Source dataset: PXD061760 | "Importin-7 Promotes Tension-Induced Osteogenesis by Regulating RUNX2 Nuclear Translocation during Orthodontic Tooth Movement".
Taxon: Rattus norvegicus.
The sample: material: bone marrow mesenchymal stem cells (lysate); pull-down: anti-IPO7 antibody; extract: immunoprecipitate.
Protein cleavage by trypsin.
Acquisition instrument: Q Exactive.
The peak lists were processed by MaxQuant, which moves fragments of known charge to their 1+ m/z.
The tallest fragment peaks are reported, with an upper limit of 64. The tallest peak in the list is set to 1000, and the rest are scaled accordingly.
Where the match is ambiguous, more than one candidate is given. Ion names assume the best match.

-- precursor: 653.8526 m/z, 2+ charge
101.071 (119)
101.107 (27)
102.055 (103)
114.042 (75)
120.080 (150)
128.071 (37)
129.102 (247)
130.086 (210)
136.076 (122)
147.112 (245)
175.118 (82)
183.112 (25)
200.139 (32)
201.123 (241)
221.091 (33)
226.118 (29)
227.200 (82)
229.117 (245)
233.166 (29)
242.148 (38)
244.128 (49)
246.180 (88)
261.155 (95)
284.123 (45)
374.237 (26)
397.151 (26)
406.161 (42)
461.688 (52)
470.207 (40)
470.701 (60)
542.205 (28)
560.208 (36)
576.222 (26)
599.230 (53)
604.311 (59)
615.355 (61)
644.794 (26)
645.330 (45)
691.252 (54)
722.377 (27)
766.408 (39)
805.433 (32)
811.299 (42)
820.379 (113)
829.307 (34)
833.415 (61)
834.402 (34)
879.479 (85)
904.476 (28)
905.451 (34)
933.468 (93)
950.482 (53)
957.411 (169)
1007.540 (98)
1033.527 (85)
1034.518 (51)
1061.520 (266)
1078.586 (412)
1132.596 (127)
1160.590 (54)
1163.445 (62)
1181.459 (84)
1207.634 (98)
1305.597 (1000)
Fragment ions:
- y1+ +K, 147.112
- y2+ +V, 246.180
- y3+ +Q, 374.237
- y6+ +QE[Cation:Na]L, 766.408
- y7+ +L, 879.479
- y8+ +Q, 1007.540
- y9+ +A, 1078.586
- y10+ +E, 1207.634
- y10++, 604.311
- b2+ +VE, 229.117
- b7+, 820.379
- b8+ +L, 933.468
- b9+ +Q, 1061.520
- b10+ +V, 1160.590
- y1-H2O+, 129.102
- y1-NH3+, 130.086
- a2+, 201.123
- a9+, 1033.527
- a10+, 1132.596
- precursor-NH3++, 645.330
- imm(Q), 101.071
- imm(K), 101.107
- imm(E), 102.055
Potential peptides: {"VEAQLQELQVK plus a sodium ion in place of a proton (+21.982 Da), site not determined": "strong"}
Protein: Myosin-9 (Myh9, Q62812); Position in protein: 1250-1260; Species: Rattus norvegicus